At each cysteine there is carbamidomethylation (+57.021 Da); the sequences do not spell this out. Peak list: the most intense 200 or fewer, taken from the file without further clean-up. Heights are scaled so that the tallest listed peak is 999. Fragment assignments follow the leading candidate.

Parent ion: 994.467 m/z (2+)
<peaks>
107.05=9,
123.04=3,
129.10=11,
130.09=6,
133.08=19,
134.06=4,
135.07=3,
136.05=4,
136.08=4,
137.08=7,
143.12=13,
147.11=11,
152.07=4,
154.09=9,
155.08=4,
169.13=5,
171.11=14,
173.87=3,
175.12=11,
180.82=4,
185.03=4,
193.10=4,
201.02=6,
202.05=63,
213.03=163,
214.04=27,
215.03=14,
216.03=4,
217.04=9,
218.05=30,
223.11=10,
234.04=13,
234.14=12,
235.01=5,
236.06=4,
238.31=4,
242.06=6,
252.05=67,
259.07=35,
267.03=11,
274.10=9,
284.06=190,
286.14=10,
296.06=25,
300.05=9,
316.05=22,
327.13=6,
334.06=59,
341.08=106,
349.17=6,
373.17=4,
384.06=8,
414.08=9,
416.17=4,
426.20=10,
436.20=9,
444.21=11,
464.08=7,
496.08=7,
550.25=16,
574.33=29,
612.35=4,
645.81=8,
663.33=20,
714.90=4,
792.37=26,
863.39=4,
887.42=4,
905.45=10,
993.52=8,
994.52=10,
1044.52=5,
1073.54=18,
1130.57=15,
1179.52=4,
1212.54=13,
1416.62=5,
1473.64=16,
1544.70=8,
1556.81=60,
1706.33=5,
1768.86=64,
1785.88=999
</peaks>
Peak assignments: y1 (147.11); y2 (234.14); y3 (349.17); y4 (436.20); y5 (550.25); y6 (663.33); y7 (792.37); y8 (905.45); y10 (1073.54); y11 (1130.57); b2 (171.11); b3 (286.14); b4 (373.17); b5 (444.21); y1-H2O (129.10); y1-NH3 (130.09); b5-H2O (426.20); b14-NH3 (1179.52); a2 (143.12)
What it could be:
* AVDSAAGGDNGPALELNSDSK (high)
Modified residues: none | Molecular formula: C80H130N24O35 | Calculated mass: 1986.9130 Da | Matched intensity: 9% | Backbone bonds with an ion: 14 of 20 | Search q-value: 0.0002 | Protein: Band 4.1-like protein 2 isoform X1 (wu:fi46h04, A0AC58I782) | Location: 585-605 | Stretches of unproven order: A1-V2, A6-N10, P12-A13

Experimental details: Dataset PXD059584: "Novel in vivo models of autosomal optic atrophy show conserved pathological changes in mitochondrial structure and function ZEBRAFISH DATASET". The sample originates from Danio rerio. Proteolysis: trypsin. Data acquired on Q Exactive. Where isotope peaks gave a fragment's charge, it was converted to its singly charged m/z.